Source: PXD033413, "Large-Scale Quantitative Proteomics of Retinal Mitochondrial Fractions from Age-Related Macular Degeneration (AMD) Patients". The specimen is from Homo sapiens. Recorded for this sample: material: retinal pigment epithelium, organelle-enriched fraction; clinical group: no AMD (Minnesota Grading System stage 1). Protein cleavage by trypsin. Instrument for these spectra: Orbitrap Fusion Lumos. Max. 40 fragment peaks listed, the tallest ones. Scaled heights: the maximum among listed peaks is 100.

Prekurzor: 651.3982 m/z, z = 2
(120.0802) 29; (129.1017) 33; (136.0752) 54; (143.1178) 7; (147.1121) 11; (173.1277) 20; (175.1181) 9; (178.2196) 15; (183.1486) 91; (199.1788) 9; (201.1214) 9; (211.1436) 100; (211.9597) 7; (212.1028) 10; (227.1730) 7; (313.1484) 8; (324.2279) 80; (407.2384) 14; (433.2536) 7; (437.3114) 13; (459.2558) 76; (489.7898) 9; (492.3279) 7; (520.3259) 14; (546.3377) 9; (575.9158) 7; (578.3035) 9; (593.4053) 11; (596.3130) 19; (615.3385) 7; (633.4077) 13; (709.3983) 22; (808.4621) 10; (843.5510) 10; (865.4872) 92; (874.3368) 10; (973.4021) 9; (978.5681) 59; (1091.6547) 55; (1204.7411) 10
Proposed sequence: PLLLGVLHPNTK
Confidence in the match: secure, 99%
Molecular formula: C61H104N16O15
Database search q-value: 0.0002
From protein: Adipocyte plasma membrane-associated protein (APMAP, Q9HDC9)
Protein positions: 76-87
Precursor neutral mass: 1300.782 Da
Specificity: one end was not made by the enzyme
Order not shown by the fragments: P9-T11
Annotation: [(129.10, "y1-H2O"), (147.11, "y1"), (183.15, "a2"), (199.18, "internal LL-CO"), (211.14, "b2"), (212.10, "internal PN"), (227.17, "internal LL"), (313.15, "internal PNT"), (324.23, "b3"), (407.24, "internal GVLH"), (437.31, "b4"), (459.26, "y4"), (489.79, "y9++"), (578.30, "y5-H2O"), (593.41, "b6"), (596.31, "y5"), (709.40, "y6"), (808.46, "y7"), (843.55, "b8"), (865.49, "y8"), (978.57, "y9"), (1091.65, "y10"), (1204.74, "y11")]